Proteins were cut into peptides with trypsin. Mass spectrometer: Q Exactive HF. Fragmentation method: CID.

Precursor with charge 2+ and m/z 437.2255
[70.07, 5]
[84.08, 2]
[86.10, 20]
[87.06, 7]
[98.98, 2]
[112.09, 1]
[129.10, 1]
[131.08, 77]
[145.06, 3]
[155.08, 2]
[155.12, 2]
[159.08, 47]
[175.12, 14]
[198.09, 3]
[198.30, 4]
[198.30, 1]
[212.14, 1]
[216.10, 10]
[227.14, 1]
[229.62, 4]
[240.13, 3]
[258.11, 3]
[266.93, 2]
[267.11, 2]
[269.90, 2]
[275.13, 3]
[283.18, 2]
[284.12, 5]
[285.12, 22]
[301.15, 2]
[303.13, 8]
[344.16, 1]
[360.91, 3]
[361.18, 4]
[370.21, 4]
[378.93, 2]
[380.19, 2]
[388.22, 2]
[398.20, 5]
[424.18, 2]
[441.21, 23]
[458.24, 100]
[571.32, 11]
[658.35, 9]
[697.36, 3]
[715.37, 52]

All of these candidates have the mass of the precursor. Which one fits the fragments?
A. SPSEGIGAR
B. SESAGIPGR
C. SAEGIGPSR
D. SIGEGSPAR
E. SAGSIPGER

E, namely SAGSIPGER.

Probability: 99%
Fragment assignments: 175.12 is y1+ | 361.18 is y3+ | 458.24 is y4+ | 229.62 is y4++ | 571.32 is y5+ | 658.35 is y6+ | 715.37 is y7+ | 159.08 is b2+ | 216.10 is b3+ | 303.13 is b4+ | 344.16 is y3-NH3+ | 441.21 is y4-NH3+ | 697.36 is y7-H2O+ | 198.09 is b3-H2O+ | 285.12 is b4-H2O+ | 398.20 is b5-H2O+ | 131.08 is a2+ | 275.13 is a4+ | 145.06 is int. GS | 155.08 is int. PG | 284.12 is int. PGE | 70.07 is imm(P) | 86.10 is imm(L/I) | 112.09 is imm(R-NH3)